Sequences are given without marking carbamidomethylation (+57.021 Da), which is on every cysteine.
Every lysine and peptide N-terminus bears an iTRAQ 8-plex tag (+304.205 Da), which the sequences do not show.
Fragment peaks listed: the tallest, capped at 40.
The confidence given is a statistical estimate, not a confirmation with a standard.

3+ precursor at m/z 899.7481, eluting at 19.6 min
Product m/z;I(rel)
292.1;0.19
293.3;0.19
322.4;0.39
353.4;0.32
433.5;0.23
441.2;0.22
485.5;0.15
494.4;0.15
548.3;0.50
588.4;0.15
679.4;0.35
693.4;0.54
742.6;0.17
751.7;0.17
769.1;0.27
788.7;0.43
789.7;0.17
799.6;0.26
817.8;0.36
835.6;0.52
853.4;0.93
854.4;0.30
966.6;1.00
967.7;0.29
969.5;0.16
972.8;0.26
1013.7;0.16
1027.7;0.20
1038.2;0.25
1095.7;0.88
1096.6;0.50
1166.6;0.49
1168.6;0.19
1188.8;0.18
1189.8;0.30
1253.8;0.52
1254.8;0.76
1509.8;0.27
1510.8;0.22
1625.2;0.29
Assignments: 693.4 y(6) | 853.4 y(7) | 966.6 y(8) | 1095.7 y(9) | 1166.6 y(10) | 1253.8 y(11) | 1509.8 y(13) | 433.5 b(1) | 548.3 b(2) | 835.6 b(5) | 972.8 b(6) | 1188.8 b(8) | 588.4 y(5)-H2O | 854.4 y(7) 13C | 967.7 y(8) 13C | 1096.6 y(9) 13C | 1510.8 y(13) 13C
Top hit: QDSSLHTDQQSAEICSESSQR 0.99
Chemical formula: C99[13C]7H173N34[15N]O45S
Error: -1.0 ppm
Explained intensity: 56%
Bonds covered: 11 of 20
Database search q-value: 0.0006
Source protein: A-kinase anchoring protein 9 (Akap9, A0A0G2K548)
Residues: 45-65

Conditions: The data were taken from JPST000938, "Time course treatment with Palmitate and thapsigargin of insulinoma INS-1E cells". Sample origin: Rattus rattus. Rat INS-1E insulinoma cells were treated with palmitate or thapsigargin over a time course (0, 4, 16, 24 h) in biological duplicate, each set labelled with iTRAQ 8-plex. The study maps the beta-cell proteome response to lipotoxicity and ER stress. Experimental condition: material: INS-1E insulinoma cells; strain: INS-1E. The peptides result from digestion with trypsin. The measurements used LTQ Orbitrap Velos as the mass spectrometer and CID for fragmentation. Fragment masses are of low resolution, good to about 0.5 m/z.